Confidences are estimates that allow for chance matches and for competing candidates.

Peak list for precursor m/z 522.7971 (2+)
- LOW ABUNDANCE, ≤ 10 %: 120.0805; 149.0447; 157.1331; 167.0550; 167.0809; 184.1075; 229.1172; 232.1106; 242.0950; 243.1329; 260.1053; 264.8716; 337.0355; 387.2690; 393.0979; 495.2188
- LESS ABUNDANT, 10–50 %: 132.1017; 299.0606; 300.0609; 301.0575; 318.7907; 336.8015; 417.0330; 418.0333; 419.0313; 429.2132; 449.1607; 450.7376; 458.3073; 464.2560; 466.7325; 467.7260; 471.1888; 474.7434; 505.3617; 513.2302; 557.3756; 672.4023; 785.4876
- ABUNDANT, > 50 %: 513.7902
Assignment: QMLDVAIRV (confidence 99%)
Mods: none
Molecular formula: C45H81N13O13S
Theoretical neutral mass: 1043.5798 Da
Precursor mass error: -0.1 ppm
Share of listed intensity explained: 45%
From protein: AP-3 complex subunit delta-1 (AP3D1, O14617)
Protein positions: 440-448
Protein's organism: Homo sapiens
Marked peaks: 229.1172 int. LD, 232.1106 a2, 242.0950 b2-H2O, 260.1053 b2, 387.2690 y3, 458.3073 y4, 464.2560 b8^2, 471.1888 b4-NH3, 513.7902 p-H2O^2, 557.3756 y5, 672.4023 y6, 785.4876 y7

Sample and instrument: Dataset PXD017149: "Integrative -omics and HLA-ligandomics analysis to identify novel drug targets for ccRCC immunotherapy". Derived from Homo sapiens. Experimental condition: material: tumor tissue; clinical group: clear cell renal cell carcinoma; extract: HLA class I peptides (W6/32 immunoprecipitation). These peptides were analyzed without prior protease digestion. The instrument was LTQ Orbitrap, and the fragmentation method was HCD.